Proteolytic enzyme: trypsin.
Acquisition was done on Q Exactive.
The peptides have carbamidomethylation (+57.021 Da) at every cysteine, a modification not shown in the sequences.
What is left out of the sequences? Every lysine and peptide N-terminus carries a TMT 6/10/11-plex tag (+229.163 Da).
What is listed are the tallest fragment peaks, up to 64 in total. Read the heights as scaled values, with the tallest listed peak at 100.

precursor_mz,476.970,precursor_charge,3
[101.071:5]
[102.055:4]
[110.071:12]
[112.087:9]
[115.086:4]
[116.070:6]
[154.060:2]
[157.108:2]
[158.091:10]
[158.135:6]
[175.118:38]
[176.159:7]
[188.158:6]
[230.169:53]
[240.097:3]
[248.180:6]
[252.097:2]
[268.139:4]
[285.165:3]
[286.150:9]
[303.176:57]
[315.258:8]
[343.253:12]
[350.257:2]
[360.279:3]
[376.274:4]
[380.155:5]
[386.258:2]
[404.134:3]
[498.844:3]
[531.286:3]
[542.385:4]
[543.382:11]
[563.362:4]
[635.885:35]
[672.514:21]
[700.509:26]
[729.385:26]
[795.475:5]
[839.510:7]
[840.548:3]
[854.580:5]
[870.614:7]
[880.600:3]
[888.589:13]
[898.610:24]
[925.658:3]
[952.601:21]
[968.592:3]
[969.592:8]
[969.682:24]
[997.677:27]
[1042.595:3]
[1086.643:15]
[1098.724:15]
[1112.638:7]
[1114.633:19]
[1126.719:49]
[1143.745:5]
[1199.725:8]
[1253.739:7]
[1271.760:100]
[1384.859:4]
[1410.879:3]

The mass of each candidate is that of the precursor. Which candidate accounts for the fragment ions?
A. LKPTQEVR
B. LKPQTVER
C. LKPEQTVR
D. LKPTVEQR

D

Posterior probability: 99%
Fragment ions: 101.071 (immonium Q), 102.055 (immonium E), 112.087 (immonium R-NH3), 157.108 (y(1)-H2O), 158.091 (y(1)-NH3), 175.118 (y(1)), 230.169 (whole tag), 285.165 (y(2)-H2O), 286.150 (y(2)-NH3), 303.176 (y(2)), 315.258 (a(1)), 343.253 (b(1)), 531.286 (y(4)), 672.514 (a(2)), 700.509 (b(2)), 729.385 (y(6)), 870.614 (a(4)), 880.600 (b(4)-H2O), 898.610 (b(4)), 969.682 (a(5)), 997.677 (b(5)), 1086.643 (y(7)), 1098.724 (a(6)), 1126.719 (b(6))